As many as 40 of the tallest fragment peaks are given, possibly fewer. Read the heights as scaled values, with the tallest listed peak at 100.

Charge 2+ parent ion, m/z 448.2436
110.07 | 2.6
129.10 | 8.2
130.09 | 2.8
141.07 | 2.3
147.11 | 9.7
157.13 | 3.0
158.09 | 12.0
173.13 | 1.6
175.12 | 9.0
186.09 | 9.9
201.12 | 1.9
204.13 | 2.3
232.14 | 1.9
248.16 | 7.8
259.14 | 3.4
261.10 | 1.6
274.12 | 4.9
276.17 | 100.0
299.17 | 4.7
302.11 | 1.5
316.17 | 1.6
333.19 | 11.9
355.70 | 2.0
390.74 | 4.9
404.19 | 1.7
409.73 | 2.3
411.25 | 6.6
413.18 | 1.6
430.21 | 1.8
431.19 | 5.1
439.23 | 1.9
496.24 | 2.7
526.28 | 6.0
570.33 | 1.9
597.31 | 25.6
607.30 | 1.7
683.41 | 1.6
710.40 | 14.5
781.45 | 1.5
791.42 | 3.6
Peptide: NAIADVHR
Estimated confidence: firm, 98%
Mods: none
Intensity explained: 32%
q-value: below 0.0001
Precursor neutral mass: 894.473 Da
Order taken from the database: N1-A2, V6-H7
Fragment assignments:
110.07 | 2.6 <imm. H>
129.10 | 8.2 <unknown>
130.09 | 2.8 <unknown>
141.07 | 2.3 <unknown>
147.11 | 9.7 <unknown>
157.13 | 3.0 <unknown>
158.09 | 12.0 <a2>
173.13 | 1.6 <unknown>
175.12 | 9.0 <y1>
186.09 | 9.9 <b2>
201.12 | 1.9 <unknown>
204.13 | 2.3 <unknown>
232.14 | 1.9 <unknown>
248.16 | 7.8 <unknown>
259.14 | 3.4 <unknown>
261.10 | 1.6 <unknown>
274.12 | 4.9 <unknown>
276.17 | 100.0 <unknown>
299.17 | 4.7 <b3>
302.11 | 1.5 <unknown>
316.17 | 1.6 <unknown>
333.19 | 11.9 <unknown>
355.70 | 2.0 <y6++>
390.74 | 4.9 <unknown>
404.19 | 1.7 <unknown>
409.73 | 2.3 <unknown>
411.25 | 6.6 <y3>
413.18 | 1.6 <unknown>
430.21 | 1.8 <unknown>
431.19 | 5.1 <unknown>
439.23 | 1.9 <p-H2O++>
496.24 | 2.7 <unknown>
526.28 | 6.0 <y4>
570.33 | 1.9 <unknown>
597.31 | 25.6 <y5>
607.30 | 1.7 <unknown>
683.41 | 1.6 <unknown>
710.40 | 14.5 <y6>
781.45 | 1.5 <unknown>
791.42 | 3.6 <unknown>

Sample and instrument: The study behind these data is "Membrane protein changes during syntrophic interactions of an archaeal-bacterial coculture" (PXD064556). Species listed for the study: Nitratidesulfovibrio vulgaris str. Hildenborough and Methanococcus maripaludis S2. Conditions of this sample: material: whole cells; medium: CCMA medium, anaerobic, 37 °C; time: stationary phase. Digestion: trypsin. These are HCD spectra acquired on Orbitrap Exploris 480.